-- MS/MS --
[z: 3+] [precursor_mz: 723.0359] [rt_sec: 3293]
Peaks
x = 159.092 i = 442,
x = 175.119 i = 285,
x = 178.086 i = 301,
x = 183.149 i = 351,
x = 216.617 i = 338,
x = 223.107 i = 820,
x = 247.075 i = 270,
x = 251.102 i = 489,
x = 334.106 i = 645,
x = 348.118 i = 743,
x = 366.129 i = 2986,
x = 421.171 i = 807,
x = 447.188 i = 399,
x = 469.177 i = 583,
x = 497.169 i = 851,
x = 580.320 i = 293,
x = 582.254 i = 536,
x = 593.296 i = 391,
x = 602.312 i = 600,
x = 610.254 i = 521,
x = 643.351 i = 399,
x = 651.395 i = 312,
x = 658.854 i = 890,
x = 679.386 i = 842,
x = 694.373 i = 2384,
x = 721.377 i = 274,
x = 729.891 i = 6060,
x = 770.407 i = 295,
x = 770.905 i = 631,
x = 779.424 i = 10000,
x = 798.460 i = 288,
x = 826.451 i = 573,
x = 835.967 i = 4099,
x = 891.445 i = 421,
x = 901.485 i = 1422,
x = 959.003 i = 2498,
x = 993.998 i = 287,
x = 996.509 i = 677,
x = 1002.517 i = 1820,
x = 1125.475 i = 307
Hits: {"YSDMIVAAIQAEKNRAGSSR": "very high, 99%"}
Modifications: none
Chemical formula: C90H151N29O31S
Calculated monoisotopic mass: 2166.0852 Da
Mass error: +0.3 ppm
Share of listed intensity explained: 85%
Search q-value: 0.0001
Precursor neutral mass: 2166.086 Da
Order not shown by the fragments: Q10-S19
Fragment annotation: 175.12 = y1+, 223.11 = a2+, 247.08 = internal DM, 251.10 = b2+, 334.11 = internal SDM, 348.12 = b3-H2O+, 366.13 = b3+, 447.19 = internal SDMI, 469.18 = a4+, 497.17 = b4+, 582.25 = a5+, 602.31 = y11++, 610.25 = b5+, 658.85 = y12++, 694.37 = y13++, 721.38 = y14-NH3++, 729.89 = y14++, 770.91 = y15-NH3++, 779.42 = y15++, 835.97 = y16++, 901.49 = y17++, 959.00 = y18++, 994.00 = y19-NH3++, 1002.52 = y19++

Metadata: The sample under study is from Mus musculus. Conditions of this sample: strain: NRAS-mutated mouse melanoma cells; material: cultured melanoma cells; medium: HAM F-12 with 10% fetal bovine serum; extract: anti-ARAF immunoprecipitation, on-bead tryptic digest. Proteolysis: trypsin. Instrument = Q Exactive HF-X; fragmentation = HCD.